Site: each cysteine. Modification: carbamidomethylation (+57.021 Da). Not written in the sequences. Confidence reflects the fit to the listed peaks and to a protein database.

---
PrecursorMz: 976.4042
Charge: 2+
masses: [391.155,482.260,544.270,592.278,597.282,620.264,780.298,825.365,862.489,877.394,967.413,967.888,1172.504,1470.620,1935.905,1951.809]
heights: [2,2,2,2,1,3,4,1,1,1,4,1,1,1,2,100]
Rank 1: [-17.0265]-QEELHCPSEFDDTFSK (probable)
Theoretical neutral mass: 1950.7942 Da; Precursor error: -0.2 ppm; Explained intensity: 10%; Backbone bonds with an ion: 4 of 15; Species: Homo sapiens; Precursor neutral mass: 1950.794 Da; Order not fixed by the main ion series: Q1-H5, P7-D11, T13-K16
Interpreted peaks: y4 at 482.260, y5 at 597.282, y10 at 1172.504, b5 at 620.264, b6 at 780.298, precursor-NH3^2 at 967.888

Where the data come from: The sample was sourced from Homo sapiens. Cleavage enzyme: trypsin. Data were collected on timsTOF Pro. Where isotope peaks gave a fragment's charge, it was converted to its singly charged m/z.